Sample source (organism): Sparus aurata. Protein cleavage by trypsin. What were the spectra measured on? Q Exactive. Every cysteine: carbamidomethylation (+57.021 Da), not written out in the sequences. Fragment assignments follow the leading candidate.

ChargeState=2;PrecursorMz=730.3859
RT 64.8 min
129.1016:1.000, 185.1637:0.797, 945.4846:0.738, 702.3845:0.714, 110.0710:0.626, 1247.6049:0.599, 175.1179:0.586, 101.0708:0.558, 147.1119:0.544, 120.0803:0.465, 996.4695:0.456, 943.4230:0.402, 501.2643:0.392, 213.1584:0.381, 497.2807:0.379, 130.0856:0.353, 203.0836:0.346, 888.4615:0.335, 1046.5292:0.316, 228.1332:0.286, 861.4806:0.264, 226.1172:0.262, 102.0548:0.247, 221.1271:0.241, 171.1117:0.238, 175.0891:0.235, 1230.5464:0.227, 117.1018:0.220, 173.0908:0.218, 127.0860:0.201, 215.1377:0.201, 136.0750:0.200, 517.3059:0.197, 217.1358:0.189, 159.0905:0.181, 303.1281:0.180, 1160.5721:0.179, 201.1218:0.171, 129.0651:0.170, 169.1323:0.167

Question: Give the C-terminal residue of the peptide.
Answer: R, that is, arginine.

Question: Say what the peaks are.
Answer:
y1 +R	175.12
y4 +TQI	517.31
y6 +GQ	702.38
y7 +W	888.46
y8 +G	945.48
y9 +T	1046.53
y10 +N	1160.57
y11 +S	1247.60
b2 +VL	213.16
a2	185.16
internal SNT	303.13
Imm-Q	101.07
Imm-W	159.09

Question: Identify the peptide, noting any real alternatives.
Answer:
1) VLSNTGWGQTQIR | 99%

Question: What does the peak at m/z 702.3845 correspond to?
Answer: You are looking at y6 at m/z 702.3845, which corresponds to the last 6 residues (GQTQIR), charge 1+.

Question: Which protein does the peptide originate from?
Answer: Trinucleotide repeat-containing gene 6B protein-like (tnrc6ba, A0A671ULP8), residues 684 to 696 (other genes whose proteins hold it: 1).